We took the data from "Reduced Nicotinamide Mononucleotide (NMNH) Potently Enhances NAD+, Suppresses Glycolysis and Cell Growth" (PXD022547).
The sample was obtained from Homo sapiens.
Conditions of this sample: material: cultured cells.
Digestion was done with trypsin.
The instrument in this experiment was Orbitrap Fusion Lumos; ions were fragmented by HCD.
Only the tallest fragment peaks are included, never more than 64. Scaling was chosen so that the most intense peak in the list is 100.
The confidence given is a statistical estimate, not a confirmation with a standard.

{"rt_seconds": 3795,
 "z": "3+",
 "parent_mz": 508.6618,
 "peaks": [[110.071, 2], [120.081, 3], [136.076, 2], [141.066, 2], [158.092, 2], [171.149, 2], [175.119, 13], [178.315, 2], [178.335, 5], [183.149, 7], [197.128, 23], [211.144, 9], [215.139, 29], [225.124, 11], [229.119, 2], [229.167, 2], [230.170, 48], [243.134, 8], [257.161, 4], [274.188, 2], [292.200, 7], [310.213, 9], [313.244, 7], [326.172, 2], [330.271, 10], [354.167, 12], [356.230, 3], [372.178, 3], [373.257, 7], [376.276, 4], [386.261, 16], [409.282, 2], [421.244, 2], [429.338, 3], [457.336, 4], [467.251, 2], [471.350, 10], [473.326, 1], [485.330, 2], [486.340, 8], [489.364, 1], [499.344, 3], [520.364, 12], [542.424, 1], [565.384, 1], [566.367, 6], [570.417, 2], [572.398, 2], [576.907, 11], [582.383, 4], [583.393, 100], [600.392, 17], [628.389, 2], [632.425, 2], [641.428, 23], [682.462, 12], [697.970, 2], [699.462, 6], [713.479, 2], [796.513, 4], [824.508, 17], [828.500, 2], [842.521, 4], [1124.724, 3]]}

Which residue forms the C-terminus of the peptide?
Arginine (R).

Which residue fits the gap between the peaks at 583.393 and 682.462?
That is a gap of 99.069, so it matches valine (V) (residue mass 99.068).

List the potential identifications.
ELELK[TMT6plex]VPLVVR, confident

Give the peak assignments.
158.092 is y1-NH3+, 175.119 is y1+, 183.149 is PL-CO internal, 197.128 is VP internal, 211.144 is PL internal, 215.139 is a2+, 225.124 is b2-H2O+, 230.170 is whole tag, 243.134 is b2+, 257.161 is y2-NH3+, 274.188 is y2+, 292.200 is y5++, 310.213 is VPL internal, 354.167 is b3-H2O+, 356.230 is y3-NH3+, 372.178 is b3+, 373.257 is y3+, 409.282 is VPLV internal, 429.338 is K[TMT6plex]V-CO internal, 457.336 is K[TMT6plex]V internal, 467.251 is b4-H2O+, 471.350 is LK[TMT6plex] internal, 486.340 is y4+, 520.364 is y7++, 566.367 is y5-NH3+, 570.417 is LK[TMT6plex]V internal, 576.907 is y8++, 582.383 is ELK[TMT6plex]-H2O internal, 583.393 is y5+, 600.392 is ELK[TMT6plex] internal, 632.425 is y9-H2O++, 641.428 is y9++, 682.462 is y6+, 697.970 is y10++, 699.462 is ELK[TMT6plex]V internal, 713.479 is LELK[TMT6plex] internal, 824.508 is b5-H2O+, 842.521 is b5+

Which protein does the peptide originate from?
Succinate--CoA ligase [GDP-forming] subunit beta, mitochondrial (SUCLG2, Q96I99), residues 382 to 392.